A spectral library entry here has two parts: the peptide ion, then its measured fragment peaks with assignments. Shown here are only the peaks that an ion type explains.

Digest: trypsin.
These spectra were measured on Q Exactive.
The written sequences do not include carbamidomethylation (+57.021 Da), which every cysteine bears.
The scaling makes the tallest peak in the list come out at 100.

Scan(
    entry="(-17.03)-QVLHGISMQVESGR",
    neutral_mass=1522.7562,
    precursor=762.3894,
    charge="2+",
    peaks=[(110.072,100,"imm H"),(1063.523,84,"y10"),(893.417,48,"y8"),(518.273,28,"b5"),(1200.583,26,"y11"),(461.252,22,"b4"),(433.258,22,"a4"),(1006.501,14,"y9"),(195.088,14,"int HG"),(319.174,12,"y3"),(1523.763,11,"parent"),(806.382,8,"y7"),(175.119,7,"y1"),(448.215,6,"y4"),(1046.497,6,"y10-NH3"),(603.364,5,"a6"),(308.172,5,"int LHG"),(158.093,5,"y1-NH3"),(251.151,5,"int LH"),(258.146,4,"int GIS"),(223.156,4,"int LH-CO"),(675.345,4,"y6"),(347.139,4,"int SMQ"),(631.356,4,"b6"),(101.072,4,"imm Q"),(183.113,3,"a2"),(592.284,2,"y11-NH3(2+)"),(547.284,2,"y5"),(260.108,2,"int MQ"),(657.332,2,"y12(2+)"),(700.372,2,"b7-H2O"),(490.281,2,"a5"),(977.485,2,"b9"),(228.135,2,"int QV"),(112.087,1,"imm R-NH3"),(591.787,1,"y11-H2O(2+)"),(232.140,1,"y2"),(718.389,1,"b7"),(102.055,1,"imm E"),(200.141,1,"int QV-CO"),(240.136,1,"int GIS-H2O"),(201.123,1,"int IS"),(215.114,1,"y2-NH3"),(359.176,1,"int MQV")]
)
Estimated probability: 99%

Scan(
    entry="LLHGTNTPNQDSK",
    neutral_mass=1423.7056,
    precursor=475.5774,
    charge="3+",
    peaks=[(110.072,100,"imm H"),(688.327,80,"y6"),(234.145,62,"y2"),(129.102,50,"y1-H2O"),(591.267,40,"y5"),(364.235,32,"b3"),(195.089,32,"int HG"),(147.113,26,"y1"),(212.103,24,"int PN"),(455.190,24,"int PNQD"),(460.204,20,"y4-NH3"),(410.177,18,"int HGTN"),(199.180,17,"a2"),(130.087,17,"y1-NH3"),(251.151,16,"int LH"),(349.172,16,"y3"),(574.245,15,"y5-NH3"),(636.353,12,"b6"),(340.162,12,"int PNQ"),(477.229,11,"y4"),(296.134,10,"int HGT"),(459.221,10,"y4-H2O"),(671.302,10,"y6-NH3"),(243.109,10,"int NQ"),(216.134,10,"y2-H2O"),(522.302,10,"b5"),(358.135,9,"int NQD"),(618.333,6,"b6-H2O"),(101.071,6,"imm Q"),(421.255,5,"b4"),(223.156,5,"int LH-CO"),(331.161,5,"y3-H2O"),(278.123,4,"int HGT-H2O"),(719.384,4,"b7-H2O"),(346.227,4,"b3-H2O"),(504.291,3,"b5-H2O"),(409.220,3,"int LHGT"),(198.087,3,"int TN-H2O"),(308.171,3,"int LHG"),(331.125,2,"int QDS"),(720.368,2,"b7-NH3"),(216.097,2,"int TN")]
)
Estimated probability: 99%

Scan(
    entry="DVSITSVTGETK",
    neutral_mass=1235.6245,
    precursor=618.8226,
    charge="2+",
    peaks=[(187.108,100,"a2"),(822.421,40,"y8"),(284.125,30,"b3-H2O"),(215.103,30,"b2"),(173.129,29,"int SI-CO"),(535.275,27,"y5"),(248.161,19,"y2"),(1022.538,17,"y10"),(721.372,17,"y7"),(434.226,14,"y4"),(302.135,12,"b3"),(147.113,12,"y1"),(201.124,11,"int SI"),(634.343,9,"y6"),(130.087,7,"y1-NH3"),(935.498,7,"y9"),(270.145,5,"int TSV-H2O"),(302.171,5,"int SIT"),(517.262,5,"y5-H2O"),(359.194,4,"y3-H2O"),(804.409,4,"y8-H2O"),(102.056,3,"imm E"),(230.151,3,"y2-H2O"),(215.140,3,"int IT"),(159.077,3,"int TG"),(377.204,3,"y3"),(189.087,3,"int TS"),(284.160,3,"int SIT-H2O"),(389.165,2,"int TGET"),(397.208,2,"b4-H2O"),(1004.529,1,"y10-H2O"),(703.359,1,"y7-H2O"),(274.140,1,"a3"),(258.145,1,"int VTG"),(288.154,1,"int TSV")]
)
Estimated probability: 99%